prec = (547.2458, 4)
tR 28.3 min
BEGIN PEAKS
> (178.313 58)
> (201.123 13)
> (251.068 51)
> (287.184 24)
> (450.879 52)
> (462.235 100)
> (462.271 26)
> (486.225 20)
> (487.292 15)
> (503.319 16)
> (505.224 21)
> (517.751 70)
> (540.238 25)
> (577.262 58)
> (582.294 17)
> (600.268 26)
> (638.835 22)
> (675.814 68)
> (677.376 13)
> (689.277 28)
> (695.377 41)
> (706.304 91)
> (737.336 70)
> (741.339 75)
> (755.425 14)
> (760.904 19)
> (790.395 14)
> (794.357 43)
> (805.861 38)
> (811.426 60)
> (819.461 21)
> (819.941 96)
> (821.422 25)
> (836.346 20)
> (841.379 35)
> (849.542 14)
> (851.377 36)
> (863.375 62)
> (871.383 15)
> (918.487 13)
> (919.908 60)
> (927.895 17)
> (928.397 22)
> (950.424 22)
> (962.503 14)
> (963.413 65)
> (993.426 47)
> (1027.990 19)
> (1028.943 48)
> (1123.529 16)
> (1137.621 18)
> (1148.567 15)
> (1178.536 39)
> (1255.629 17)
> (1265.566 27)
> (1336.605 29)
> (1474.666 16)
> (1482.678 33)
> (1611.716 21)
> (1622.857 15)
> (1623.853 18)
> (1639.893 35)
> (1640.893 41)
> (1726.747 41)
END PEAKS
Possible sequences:
* FPAEDEFPDLSAHNNHM(+15.99)AK 0.99
Modifications: oxidation on M17
Molecular formula: C95H136N26O32S
Calculated mass: 2184.9535 Da
Mass error: +0.3 ppm
Matched intensity: 60%
Bonds covered: 16 of 18
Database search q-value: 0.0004
Protein match: Creatine kinase B-type (CKB, P12277)
Location: 14-32
Protein's organism: Homo sapiens
Order not shown by the fragments: F1-P2, D9-L10
Annotation: y2-NH3 = 201.12 | y12(3+) = 450.88 | c4 = 462.24 | z4 = 486.23 | z9(2+) = 505.22 | c5 = 577.26 | z5 = 600.27 | y12(2+) = 675.81 | b6 = 689.28 | c6 = 706.30 | c13(2+) = 737.34 | z13(2+) = 741.34 | c14(2+) = 794.36 | z14(2+) = 805.86 | b7 = 836.35 | z7 = 851.38 | z15(2+) = 863.38 | y15(2+) = 871.38 | c16(2+) = 919.91 | z16(2+) = 927.90 | z16(2+)+i = 928.40 | c8 = 950.42 | z17(2+) = 963.41 | c17(2+) = 993.43 | c18(2+) = 1028.94 | z10+H = 1123.53 | c10 = 1178.54 | c11 = 1265.57 | c12 = 1336.61 | z13+H = 1482.68 | z14+H = 1611.72 | z15+H = 1726.75

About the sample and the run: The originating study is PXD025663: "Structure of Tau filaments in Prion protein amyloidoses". The sample under study is from Homo sapiens. Conditions of this sample: material: frontal cortex; clinical group: Alzheimer disease; extract: sarkosyl-insoluble Tau fraction. Digestion of the proteins employed trypsin. Measured on Orbitrap Fusion Lumos (EThcD).